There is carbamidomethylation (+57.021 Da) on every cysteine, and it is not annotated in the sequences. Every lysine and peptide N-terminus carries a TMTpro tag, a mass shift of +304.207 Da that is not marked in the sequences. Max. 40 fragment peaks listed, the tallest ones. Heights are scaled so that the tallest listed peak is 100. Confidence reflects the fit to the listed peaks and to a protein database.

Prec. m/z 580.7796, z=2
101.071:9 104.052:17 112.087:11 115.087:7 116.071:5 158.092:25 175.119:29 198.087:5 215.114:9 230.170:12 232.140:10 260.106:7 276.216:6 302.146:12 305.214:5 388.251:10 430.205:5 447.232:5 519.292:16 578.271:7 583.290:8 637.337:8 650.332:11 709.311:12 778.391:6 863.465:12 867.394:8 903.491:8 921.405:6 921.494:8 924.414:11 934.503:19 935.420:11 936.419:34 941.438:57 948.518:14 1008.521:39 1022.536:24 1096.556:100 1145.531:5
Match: M(ox)MMQSGR
Match confidence: very likely
Modifications: oxidation on M1; Molecular formula: C39[13C]7H82N12[15N]2O14S3; Precursor error: -2.3 ppm; Intensity explained: 32%; Bonds covered: 5 of 6; Measured neutral mass: 1159.545 Da
What each peak is: [(101.071, "imm Q"), (104.052, "imm M"), (112.087, "imm R-NH3"), (158.092, "y1-NH3"), (175.119, "y1"), (215.114, "y2-NH3"), (232.140, "y2"), (302.146, "y3-NH3"), (305.214, "whole tag"), (430.205, "y4-NH3"), (447.232, "y4"), (519.292, "b2-CH4SO"), (578.271, "y5"), (583.290, "b2"), (650.332, "b3-CH4SO"), (709.311, "y6"), (778.391, "b4-CH4SO")]

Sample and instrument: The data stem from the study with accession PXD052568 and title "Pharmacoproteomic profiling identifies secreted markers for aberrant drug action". The sample was obtained from Homo sapiens. Proteins were subjected to digestion with trypsin.